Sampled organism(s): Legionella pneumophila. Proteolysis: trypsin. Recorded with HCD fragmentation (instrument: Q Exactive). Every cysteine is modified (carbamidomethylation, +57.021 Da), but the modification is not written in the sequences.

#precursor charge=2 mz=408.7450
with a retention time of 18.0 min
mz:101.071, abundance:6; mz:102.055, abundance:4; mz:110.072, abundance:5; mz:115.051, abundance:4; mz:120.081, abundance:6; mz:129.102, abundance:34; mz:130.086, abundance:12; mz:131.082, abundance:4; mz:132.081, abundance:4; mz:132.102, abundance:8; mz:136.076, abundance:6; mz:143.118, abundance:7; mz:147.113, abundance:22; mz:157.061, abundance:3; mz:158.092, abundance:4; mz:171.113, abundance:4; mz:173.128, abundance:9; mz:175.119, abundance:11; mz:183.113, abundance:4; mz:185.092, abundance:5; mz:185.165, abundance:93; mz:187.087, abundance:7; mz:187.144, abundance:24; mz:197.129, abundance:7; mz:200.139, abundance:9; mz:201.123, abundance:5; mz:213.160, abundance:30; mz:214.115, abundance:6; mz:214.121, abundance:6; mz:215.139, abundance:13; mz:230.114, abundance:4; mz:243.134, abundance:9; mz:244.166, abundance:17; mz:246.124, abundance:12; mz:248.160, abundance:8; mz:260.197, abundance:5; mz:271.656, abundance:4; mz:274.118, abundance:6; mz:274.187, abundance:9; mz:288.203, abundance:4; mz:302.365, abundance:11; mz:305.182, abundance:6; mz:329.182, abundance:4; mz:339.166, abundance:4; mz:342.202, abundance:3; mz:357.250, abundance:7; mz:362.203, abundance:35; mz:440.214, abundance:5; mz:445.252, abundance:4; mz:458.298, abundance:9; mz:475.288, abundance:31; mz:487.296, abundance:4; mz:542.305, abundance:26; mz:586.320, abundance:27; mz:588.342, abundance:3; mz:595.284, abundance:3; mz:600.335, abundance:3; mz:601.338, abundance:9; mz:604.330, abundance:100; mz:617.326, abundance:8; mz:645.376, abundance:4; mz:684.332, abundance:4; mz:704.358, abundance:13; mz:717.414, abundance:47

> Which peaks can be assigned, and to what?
[(604.330, "y6"), (185.165, "a2"), (717.414, "y7"), (362.203, "y4"), (129.102, "y1-18"), (475.288, "y5"), (213.160, "b2"), (586.320, "y6-18"), (147.113, "y1"), (215.139, "int(LE-28)"), (130.086, "y1-17"), (243.134, "int(LE)"), (248.160, "y2"), (143.118, "int(IG-28)"), (305.182, "y3"), (329.182, "int(IGGT)"), (171.113, "int(IG)"), (102.055, "immonium E"), (115.051, "int(GG)"), (342.202, "b3")]

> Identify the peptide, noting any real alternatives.
VLEIGGTK
Reliability: 99%

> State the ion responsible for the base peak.
The ion observed at m/z 604.330 is y6. It represents the last 6 residues (EIGGTK), charge 1+.

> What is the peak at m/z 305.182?
Ion: y3. m/z: 305.182. Corresponds to the last 3 residues (GTK), charge 1+.